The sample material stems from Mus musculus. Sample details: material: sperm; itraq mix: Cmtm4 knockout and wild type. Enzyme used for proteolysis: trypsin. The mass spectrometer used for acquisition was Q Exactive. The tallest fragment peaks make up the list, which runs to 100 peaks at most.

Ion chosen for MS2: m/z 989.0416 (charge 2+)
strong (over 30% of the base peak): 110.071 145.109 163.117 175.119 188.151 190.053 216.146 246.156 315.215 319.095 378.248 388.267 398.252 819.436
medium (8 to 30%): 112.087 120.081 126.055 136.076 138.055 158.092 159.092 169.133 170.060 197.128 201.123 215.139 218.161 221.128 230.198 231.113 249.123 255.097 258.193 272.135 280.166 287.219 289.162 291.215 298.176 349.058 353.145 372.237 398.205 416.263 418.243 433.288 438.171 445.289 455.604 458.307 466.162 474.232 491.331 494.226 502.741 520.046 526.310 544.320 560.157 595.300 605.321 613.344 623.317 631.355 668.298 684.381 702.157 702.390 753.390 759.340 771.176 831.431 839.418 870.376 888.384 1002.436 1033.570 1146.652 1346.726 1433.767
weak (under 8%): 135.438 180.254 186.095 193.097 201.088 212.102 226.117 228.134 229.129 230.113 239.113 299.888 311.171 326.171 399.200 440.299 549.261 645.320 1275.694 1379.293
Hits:
#1 [iTRAQ4plex]-AVTQSAEITIPVTFEAR (99%)
Elemental formula: C85[13C]3H145N22[15N]O28
Monoisotopic mass: 1976.0700 Da
Explained intensity: 57%
Backbone bonds with an ion: 12 of 16
Taxon: Mus musculus
Measured neutral mass: 1976.069 Da
Residues the ladder does not order: T9-I10, P11-V12, T13-E15
Fragment ions:
- Imm-R-NH3, 112.087
- Imm-F, 120.081
- cleaved tag, 145.109
- y1-NH3, 158.092
- PV-CO internal, 169.133
- y1, 175.119
- a1, 188.151
- PV internal, 197.128
- AE internal, 201.088
- VT internal, 201.123
- TQ-H2O internal, 212.102
- IT internal, 215.139
- b1, 216.146
- TF-CO internal, 221.128
- y2-NH3, 229.129
- TQ internal, 230.113
- TF-H2O internal, 231.113
- y2, 246.156
- TF internal, 249.123
- PVT-H2O internal, 280.166
- a2, 287.219
- PVT internal, 298.176
- b2, 315.215
- a3, 388.267
- b3-H2O, 398.252
- b3, 416.263
- b4-H2O, 526.310
- b4, 544.320
- b5-H2O, 613.344
- y5, 623.317
- b5, 631.355
- PVTFEA internal, 645.320
- b6-H2O, 684.381
- b6, 702.390
- y7, 819.436
- b7, 831.431
- y9, 1033.570
- y10, 1146.652
- y11, 1275.694
- y12, 1346.726
- y13, 1433.767